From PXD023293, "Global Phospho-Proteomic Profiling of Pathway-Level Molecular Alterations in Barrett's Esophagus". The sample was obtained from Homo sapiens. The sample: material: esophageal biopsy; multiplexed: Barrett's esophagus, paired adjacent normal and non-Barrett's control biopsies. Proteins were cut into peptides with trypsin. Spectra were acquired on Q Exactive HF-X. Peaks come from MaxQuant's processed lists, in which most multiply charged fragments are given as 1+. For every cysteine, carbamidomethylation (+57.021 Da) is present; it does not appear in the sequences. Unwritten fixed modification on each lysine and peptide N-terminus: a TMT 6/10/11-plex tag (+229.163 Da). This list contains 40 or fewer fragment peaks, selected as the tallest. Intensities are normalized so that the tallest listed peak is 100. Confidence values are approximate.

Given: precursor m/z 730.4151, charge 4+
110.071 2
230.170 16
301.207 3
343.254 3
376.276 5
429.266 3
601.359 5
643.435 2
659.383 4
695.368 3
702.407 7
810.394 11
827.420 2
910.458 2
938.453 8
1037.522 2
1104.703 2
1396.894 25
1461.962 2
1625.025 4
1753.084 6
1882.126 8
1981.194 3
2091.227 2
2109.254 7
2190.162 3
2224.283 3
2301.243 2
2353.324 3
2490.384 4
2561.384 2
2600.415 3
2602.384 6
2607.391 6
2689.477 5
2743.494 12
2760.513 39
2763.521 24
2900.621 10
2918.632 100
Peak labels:
m/z 376.276: y1+
m/z 1104.703: y5+
m/z 1461.962: y6+
m/z 1625.025: y7+
m/z 1753.084: y8+
m/z 1882.126: y9+
m/z 1981.194: y10+
m/z 2109.254: y11+
m/z 2224.283: y12+
m/z 2353.324: y13+
m/z 2490.384: y14+
m/z 301.207: b1+
m/z 429.266: b2+
m/z 695.368: b4+
m/z 810.394: b5+
m/z 938.453: b6+
m/z 1037.522: b7+
m/z 2301.243: b13+
m/z 2091.227: y11-H2O+
m/z 2600.415: y15-H2O+
m/z 910.458: a6+
m/z 2918.632: prec+
m/z 110.071: H immonium
m/z 230.170: tag ion
Candidates: {"AQHEDQVEQYKKELEK": "very strong"}
PTMs: only the fixed ones; Chemical formula: C118[13C]16H216N28[15N]4O39; Mass error: -0.3 ppm; Share of listed intensity explained: 57%; Bonds covered: 13 of 15; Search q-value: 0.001; Precursor neutral mass: 2917.631 Da; Order not shown by the fragments: K12-E13, L14-E15